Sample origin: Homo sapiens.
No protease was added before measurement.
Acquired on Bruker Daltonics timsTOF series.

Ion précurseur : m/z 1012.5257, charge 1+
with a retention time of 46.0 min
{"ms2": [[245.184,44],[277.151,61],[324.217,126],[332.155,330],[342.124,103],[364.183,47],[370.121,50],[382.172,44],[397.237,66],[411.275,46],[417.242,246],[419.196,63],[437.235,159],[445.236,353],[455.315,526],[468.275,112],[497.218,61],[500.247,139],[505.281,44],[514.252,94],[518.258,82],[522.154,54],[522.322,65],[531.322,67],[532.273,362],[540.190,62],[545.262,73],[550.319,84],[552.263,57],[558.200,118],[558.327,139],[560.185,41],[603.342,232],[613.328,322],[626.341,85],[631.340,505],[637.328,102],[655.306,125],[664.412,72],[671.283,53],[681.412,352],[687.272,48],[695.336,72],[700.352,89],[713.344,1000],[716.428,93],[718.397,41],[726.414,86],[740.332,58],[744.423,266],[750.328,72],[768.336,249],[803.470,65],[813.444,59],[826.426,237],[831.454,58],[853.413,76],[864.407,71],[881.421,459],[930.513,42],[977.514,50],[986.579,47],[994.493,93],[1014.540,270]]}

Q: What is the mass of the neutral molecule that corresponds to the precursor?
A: With 1.00728 as the proton mass, (m/z − 1.00728) × 1 = 1011.518 Da.

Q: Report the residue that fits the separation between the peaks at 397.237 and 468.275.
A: Subtraction gives 71.038, which matches the residue mass of alanine (A) (71.037).

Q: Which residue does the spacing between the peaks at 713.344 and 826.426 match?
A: For a gap of 113.082, the match is leucine or isoleucine (L/I), with residue mass 113.084.

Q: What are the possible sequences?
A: SVLPAYLSY
Probability: 99%

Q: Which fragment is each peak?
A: 332.155: int(PAY); 364.183: y3-H2O; 397.237: b4; 445.236: int(LPAY); 468.275: b5; 532.273: int(PAYLS); 603.342: a6; 613.328: b6-H2O; 631.340: b6; 695.336: y6-H2O; 713.344: y6; 716.428: a7; 726.414: b7-H2O; 744.423: b7; 803.470: a8; 813.444: b8-H2O; 826.426: y7; 831.454: b8

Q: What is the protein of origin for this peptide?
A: Cleavage and polyadenylation specificity factor subunit 1 (CPSF1, Q10570), residues 999 to 1007.